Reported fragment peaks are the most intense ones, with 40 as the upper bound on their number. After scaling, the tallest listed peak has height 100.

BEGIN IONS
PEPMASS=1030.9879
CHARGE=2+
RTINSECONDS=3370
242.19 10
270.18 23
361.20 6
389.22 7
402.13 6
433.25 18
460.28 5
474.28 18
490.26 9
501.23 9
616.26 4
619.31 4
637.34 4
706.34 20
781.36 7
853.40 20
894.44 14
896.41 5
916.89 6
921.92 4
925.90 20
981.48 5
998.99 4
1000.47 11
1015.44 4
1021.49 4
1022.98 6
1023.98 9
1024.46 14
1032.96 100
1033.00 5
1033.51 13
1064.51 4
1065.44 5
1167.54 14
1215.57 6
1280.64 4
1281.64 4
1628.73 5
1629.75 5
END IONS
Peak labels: 361.20 [y2], 474.28 [y3], 637.34 [y4], 981.48 [y7], 1167.54 [y9], 1280.64 [y10], 1628.73 [y13], 896.41 [y14²⁺], 270.18 [b2], 433.25 [b3], 781.36 [b6], 894.44 [b7], 242.19 [a2], 998.99 [parent-CH4SO²⁺], 1281.64 [y10 isotope]
Shortlist: {"[Carbamidomethyl]-VLYSNM[Oxidation]LGEENTYLWR": "70%"}
Neutral mass: 2059.961 Da

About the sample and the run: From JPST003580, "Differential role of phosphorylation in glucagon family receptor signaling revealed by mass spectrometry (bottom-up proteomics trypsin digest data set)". The sample was taken from Homo sapiens. Protease for the digest: trypsin.